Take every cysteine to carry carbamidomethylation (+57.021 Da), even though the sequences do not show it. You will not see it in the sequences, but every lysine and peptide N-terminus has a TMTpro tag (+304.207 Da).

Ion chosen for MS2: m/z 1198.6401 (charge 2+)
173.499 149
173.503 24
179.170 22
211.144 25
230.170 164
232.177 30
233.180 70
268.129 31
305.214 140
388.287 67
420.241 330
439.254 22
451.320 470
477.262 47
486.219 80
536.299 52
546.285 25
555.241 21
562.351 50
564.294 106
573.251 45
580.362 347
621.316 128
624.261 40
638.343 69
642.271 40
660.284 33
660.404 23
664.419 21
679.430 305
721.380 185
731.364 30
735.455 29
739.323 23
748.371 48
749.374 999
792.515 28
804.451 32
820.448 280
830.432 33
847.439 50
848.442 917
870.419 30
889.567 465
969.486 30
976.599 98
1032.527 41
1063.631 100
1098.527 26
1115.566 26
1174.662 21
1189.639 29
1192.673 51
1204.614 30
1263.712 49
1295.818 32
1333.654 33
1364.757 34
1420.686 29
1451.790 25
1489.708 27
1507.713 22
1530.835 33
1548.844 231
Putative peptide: DGSGQVPSTAESSPIVEK
Match probability: 99%
Other contenders: none found
Modifications: only the fixed ones | Molecular formula: C90[13C]14H172N22[15N]4O37 | Theoretical neutral mass: 2395.2728 Da | Mass error: -3.0 ppm | Explained intensity: 84% | Backbone bonds with an ion: 17 of 17 | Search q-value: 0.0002 | From protein: Chloride channel CLIC-like protein 1 (Clcc1, Q9WU61) | Protein's organism: Rattus norvegicus | Neutral mass: 2395.266 Da
Peak labels: {"y1": 451.320, "y2": 580.362, "y3": 679.430, "y4": 792.515, "y5": 889.567, "y6": 976.599, "y7": 1063.631, "y8": 1192.673, "y9": 1263.712, "y10": 1364.757, "y11": 1451.790, "y12": 1548.844, "b1": 420.241, "b2": 477.262, "b3": 564.294, "b4": 621.316, "b5": 749.374, "b6": 848.442, "b8": 1032.527, "b10": 1204.614, "b11": 1333.654, "b12": 1420.686, "b13": 1507.713, "y2-H2O": 562.351, "y8-H2O": 1174.662, "y12-H2O": 1530.835, "b3-H2O": 546.285, "b5-H2O": 731.364, "b6-H2O": 830.432, "b9-H2O": 1115.566, "b13-H2O": 1489.708, "a3": 536.299, "a5": 721.380, "a6": 820.448, "precursor-H2O²⁺": 1189.639, "internal-PI": 211.144, "internal-PIVE": 439.254, "internal-PSTAE": 486.219, "internal-PSTAES": 573.251, "intact tag": 305.214}

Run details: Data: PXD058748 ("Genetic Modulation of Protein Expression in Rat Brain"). The biological material was derived from Rattus norvegicus. Whole brain lysed in urea, Lys-C and trypsin digestion, 11-plex or 16-plex TMT labelling, offline basic reversed-phase fractionation, acidic LC-MS/MS on Orbitrap Fusion. Conditions of this sample: material: whole brain. Digested with trypsin. Acquisition: HCD on Orbitrap Fusion.